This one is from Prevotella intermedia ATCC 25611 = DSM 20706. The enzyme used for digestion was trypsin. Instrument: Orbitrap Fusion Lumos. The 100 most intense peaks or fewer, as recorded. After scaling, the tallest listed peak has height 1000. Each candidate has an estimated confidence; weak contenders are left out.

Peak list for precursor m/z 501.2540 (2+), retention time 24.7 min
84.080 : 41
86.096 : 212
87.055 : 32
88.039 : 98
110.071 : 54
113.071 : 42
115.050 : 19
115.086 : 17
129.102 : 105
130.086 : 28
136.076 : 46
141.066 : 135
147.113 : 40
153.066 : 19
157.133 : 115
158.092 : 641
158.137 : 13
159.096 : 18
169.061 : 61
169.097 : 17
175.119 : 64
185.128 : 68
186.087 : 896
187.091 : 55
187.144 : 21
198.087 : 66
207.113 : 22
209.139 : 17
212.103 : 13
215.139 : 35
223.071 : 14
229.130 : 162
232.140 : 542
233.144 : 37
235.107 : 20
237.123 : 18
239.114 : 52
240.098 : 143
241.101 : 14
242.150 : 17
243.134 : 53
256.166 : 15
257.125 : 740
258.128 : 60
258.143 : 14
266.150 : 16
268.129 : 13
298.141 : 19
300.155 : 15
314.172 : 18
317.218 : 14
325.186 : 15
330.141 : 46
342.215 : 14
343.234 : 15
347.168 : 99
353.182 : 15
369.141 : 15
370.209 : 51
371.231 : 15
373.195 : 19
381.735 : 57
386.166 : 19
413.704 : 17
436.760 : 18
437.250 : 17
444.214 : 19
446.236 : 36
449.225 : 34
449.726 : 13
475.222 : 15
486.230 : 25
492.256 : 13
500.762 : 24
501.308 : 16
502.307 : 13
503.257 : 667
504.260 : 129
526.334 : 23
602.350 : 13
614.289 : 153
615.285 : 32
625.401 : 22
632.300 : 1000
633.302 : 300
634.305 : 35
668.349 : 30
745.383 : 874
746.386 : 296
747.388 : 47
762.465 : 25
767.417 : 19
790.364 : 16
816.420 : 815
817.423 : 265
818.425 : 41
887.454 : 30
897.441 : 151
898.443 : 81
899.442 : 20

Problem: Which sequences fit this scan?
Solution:
#1 NAAIEGVDGR	99%

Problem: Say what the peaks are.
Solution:
175.12	y1
232.14	y2
347.17	y3
446.24	y4
503.26	y5
632.30	y6
745.38	y7
373.20	y7 2+
816.42	y8
887.45	y9
186.09	b2
257.13	b3
370.21	b4
330.14	y3-NH3
486.23	y5-NH3
614.29	y6-H2O
169.06	b2-NH3
239.11	b3-H2O
240.10	b3-NH3
353.18	b4-NH3
87.06	a1
158.09	a2
229.13	a3
342.22	a4
157.13	internal AI-CO
185.13	internal AI
215.14	internal IE-CO
243.13	internal IE
256.17	internal AAI
300.16	internal IEG
314.17	internal AIE
86.10	L/I immonium
88.04	D immonium
158.14	internal AI-CO iso1
159.10	a2 iso1
187.09	b2 iso1
233.14	y2 iso1
241.10	b3-NH3 iso1
258.13	b3 iso1
504.26	y5 iso1
633.30	y6 iso1
634.31	y6 iso2
746.39	y7 iso1
747.39	y7 iso2
817.42	y8 iso1
818.43	y8 iso2